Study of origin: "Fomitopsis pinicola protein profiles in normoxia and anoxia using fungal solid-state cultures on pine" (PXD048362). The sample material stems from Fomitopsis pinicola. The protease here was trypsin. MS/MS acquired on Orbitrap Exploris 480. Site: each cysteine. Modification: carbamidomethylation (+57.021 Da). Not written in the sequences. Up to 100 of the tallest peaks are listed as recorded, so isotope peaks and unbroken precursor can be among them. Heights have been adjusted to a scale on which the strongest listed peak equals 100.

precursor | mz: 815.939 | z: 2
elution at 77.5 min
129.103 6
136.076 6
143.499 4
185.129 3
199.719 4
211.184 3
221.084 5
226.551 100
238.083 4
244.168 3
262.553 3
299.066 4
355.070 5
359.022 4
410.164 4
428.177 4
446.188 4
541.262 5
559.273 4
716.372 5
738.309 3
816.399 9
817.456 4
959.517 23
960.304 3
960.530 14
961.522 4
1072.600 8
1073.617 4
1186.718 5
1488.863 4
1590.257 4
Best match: SADTALLPVATFEAPK
Estimated confidence: 90%
Formula: C74H119N17O24
Matched intensity: 21%
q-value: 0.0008
Precursor neutral mass: 1629.863 Da
Peak annotations: 129.103 = y(1)-H2O, 244.168 = y(2), 428.177 = b(5)-H2O, 446.188 = b(5), 541.262 = b(6)-H2O, 559.273 = b(6), 959.517 = y(9), 1072.600 = y(10)